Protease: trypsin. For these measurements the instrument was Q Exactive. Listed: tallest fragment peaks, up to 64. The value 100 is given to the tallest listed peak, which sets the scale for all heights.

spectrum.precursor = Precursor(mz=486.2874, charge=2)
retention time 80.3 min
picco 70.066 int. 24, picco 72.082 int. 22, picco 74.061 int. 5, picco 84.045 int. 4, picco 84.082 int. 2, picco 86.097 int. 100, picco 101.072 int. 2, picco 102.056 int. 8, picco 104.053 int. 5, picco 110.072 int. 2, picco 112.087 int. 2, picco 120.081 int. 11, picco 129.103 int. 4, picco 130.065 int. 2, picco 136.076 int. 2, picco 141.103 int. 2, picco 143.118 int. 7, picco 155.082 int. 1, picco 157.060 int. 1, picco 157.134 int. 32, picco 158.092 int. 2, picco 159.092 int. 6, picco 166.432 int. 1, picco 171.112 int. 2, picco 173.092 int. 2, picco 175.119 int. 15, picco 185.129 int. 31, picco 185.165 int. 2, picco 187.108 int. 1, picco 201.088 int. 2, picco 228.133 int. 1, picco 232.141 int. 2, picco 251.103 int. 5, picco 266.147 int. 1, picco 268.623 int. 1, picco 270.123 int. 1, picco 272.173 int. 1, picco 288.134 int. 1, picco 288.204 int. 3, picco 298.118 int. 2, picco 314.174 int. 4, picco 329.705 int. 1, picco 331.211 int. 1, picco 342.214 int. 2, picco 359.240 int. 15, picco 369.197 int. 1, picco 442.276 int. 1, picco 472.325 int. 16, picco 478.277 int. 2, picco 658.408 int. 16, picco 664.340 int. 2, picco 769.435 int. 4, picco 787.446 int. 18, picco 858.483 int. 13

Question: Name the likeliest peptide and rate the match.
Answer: LAEWLALR (secure, 99%)

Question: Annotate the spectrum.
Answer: y1 = 175.119, y2 = 288.204, y3 = 359.240, y4 = 472.325, y5 = 658.408, y5^2 = 329.705, y6 = 787.446, y7 = 858.483, b2 = 185.129, b3 = 314.174, y1-NH3 = 158.092, y3-NH3 = 342.214, y6-H2O = 769.435, a2 = 157.134, int(AE-CO) = 173.092, int(AE) = 201.088, imm E-H2O = 84.045, imm L/I = 86.097, imm E = 102.056, imm R-NH3 = 112.087, imm W = 159.092

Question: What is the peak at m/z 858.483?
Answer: Peak at m/z 858.483, assigned y7: the last 7 residues (AEWLALR), charge 1+.

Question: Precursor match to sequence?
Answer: Taking 486.2873 as the calculated m/z, the error equals +0.3 ppm.

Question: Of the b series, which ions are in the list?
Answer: b2 and b3.